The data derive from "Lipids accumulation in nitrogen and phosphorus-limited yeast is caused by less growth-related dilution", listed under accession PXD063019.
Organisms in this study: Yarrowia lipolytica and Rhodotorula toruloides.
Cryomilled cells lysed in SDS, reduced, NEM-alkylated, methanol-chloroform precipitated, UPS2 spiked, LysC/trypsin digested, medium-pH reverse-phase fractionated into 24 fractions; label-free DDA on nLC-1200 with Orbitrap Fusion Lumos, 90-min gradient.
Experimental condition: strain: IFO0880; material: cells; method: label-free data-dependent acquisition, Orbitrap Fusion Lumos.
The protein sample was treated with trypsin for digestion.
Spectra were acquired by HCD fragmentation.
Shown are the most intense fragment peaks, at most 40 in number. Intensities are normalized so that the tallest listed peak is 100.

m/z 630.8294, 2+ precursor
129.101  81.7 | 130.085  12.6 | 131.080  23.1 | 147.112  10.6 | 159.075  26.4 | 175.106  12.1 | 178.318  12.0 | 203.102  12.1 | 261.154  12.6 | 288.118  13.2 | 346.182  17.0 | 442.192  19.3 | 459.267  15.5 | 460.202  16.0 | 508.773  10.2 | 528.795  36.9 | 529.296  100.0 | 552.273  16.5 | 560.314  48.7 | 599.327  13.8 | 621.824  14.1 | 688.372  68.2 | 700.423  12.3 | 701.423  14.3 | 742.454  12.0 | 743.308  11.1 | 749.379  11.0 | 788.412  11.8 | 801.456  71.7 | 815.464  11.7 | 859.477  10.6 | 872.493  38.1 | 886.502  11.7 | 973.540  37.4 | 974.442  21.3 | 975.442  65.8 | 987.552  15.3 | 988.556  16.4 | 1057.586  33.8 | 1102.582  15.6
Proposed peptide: SAETALQTLNGR
Estimated probability: 99%
Alternative assignments: n/a
Modifications: none
Chemical formula: C51H89N17O20
Calculated monoisotopic mass: 1259.6470 Da
Precursor mass error: -2.2 ppm
Cleavages seen: 8 of 11
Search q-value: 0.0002
Observed mass: 1259.644 Da
Stretches of unproven order: S1-A2, N10-R12
Marked peaks:
129.101  81.7 "unassigned" | 130.085  12.6 "unassigned" | 131.080  23.1 "a2" | 147.112  10.6 "unassigned" | 159.075  26.4 "b2" | 175.106  12.1 "unassigned" | 178.318  12.0 "unassigned" | 203.102  12.1 "unassigned" | 261.154  12.6 "unassigned" | 288.118  13.2 "b3" | 346.182  17.0 "y3" | 442.192  19.3 "b5-H2O" | 459.267  15.5 "y4" | 460.202  16.0 "b5" | 508.773  10.2 "unassigned" | 528.795  36.9 "unassigned" | 529.296  100.0 "unassigned" | 552.273  16.5 "unassigned" | 560.314  48.7 "y5" | 599.327  13.8 "unassigned" | 621.824  14.1 "precursor-H2O^2+" | 688.372  68.2 "y6" | 700.423  12.3 "unassigned" | 701.423  14.3 "unassigned" | 742.454  12.0 "unassigned" | 743.308  11.1 "unassigned" | 749.379  11.0 "unassigned" | 788.412  11.8 "unassigned" | 801.456  71.7 "y7" | 815.464  11.7 "unassigned" | 859.477  10.6 "unassigned" | 872.493  38.1 "y8" | 886.502  11.7 "unassigned" | 973.540  37.4 "y9" | 974.442  21.3 "unassigned" | 975.442  65.8 "unassigned" | 987.552  15.3 "unassigned" | 988.556  16.4 "unassigned" | 1057.586  33.8 "unassigned" | 1102.582  15.6 "y10"